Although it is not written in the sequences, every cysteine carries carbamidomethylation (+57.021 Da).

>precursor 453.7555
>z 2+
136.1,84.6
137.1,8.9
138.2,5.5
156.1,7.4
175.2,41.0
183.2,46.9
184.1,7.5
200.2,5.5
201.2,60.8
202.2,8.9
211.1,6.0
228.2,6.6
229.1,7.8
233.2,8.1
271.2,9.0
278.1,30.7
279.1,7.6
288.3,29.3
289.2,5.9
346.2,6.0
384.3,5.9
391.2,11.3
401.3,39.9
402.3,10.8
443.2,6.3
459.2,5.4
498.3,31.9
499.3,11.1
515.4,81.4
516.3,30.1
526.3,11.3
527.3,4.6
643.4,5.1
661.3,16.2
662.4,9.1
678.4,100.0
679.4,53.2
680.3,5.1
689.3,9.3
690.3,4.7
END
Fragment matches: 175.2 is y1 | 288.3 is y2 | 401.3 is y3 | 515.4 is y4 | 678.4 is y5 | 229.1 is b2 | 271.2 is y2-NH3 | 384.3 is y3-NH3 | 661.3 is y5-NH3 | 211.1 is b2-H2O | 201.2 is a2 | 136.1 is imm Y | 402.3 is y3 13C | 516.3 is y4 13C | 662.4 is y5-NH3 13C | 679.4 is y5 13C
First choice: EVYNLIR, 99%
Mods: none
Calculated mass: 905.4971 Da
Bonds covered: 5 of 6
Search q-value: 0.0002
Observed mass: 905.496 Da

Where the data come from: The sample under study is from Trichodesmium erythraeum IMS101. The protease here was trypsin. Source instrument: Orbitrap Fusion. The fragment scans are low resolution (about ±0.5 m/z).